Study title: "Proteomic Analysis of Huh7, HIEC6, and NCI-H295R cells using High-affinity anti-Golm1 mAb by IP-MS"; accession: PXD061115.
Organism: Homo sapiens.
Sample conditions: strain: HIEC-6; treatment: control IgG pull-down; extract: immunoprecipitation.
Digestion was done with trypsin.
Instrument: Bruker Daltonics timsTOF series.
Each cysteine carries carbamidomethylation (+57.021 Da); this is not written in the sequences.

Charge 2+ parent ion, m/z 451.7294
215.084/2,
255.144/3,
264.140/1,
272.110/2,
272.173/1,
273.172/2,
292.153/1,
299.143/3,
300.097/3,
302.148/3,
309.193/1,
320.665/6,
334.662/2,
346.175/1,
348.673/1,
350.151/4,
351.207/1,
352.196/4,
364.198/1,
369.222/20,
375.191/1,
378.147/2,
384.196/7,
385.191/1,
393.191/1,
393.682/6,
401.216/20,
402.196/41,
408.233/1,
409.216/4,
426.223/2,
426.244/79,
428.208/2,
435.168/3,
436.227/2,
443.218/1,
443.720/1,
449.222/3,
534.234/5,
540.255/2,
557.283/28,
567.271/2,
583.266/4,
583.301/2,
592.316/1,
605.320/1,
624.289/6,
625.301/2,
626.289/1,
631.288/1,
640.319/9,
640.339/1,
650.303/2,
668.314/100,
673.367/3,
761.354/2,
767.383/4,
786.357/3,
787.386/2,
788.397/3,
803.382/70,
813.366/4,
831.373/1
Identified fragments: {"y4": 426.244, "y7": 803.382, "y7²⁺": 402.196, "y5": 557.283, "y3": 369.222, "y6": 640.319, "y7-NH3²⁺": 393.682, "y6²⁺": 320.665, "b5": 534.234, "y3-NH3": 352.196, "y4-NH3": 409.216, "y7-NH3": 786.357, "y2-NH3": 255.144, "int(YT(-h2o)MG)": 435.168, "int(YT(-h2o)M)": 378.147, "y5-NH3": 540.255, "int(T(-h2o)M)": 215.084, "y2": 272.173, "b3": 346.175, "y4-H2O": 408.233, "b6": 631.288, "y7-H2O²⁺": 393.191, "parent-NH3²⁺ 13C": 443.720, "parent-NH3²⁺": 443.218}
Suggested sequence: VYT(-h2o)MGPPR
Match confidence: 0.90
Modified residues: dehydration on T3; Formula: C41H63N11O10S; Calculated monoisotopic mass: 901.4480 Da; Explained intensity: 59%; Bonds covered: 6 of 7; Precursor neutral mass: 901.444 Da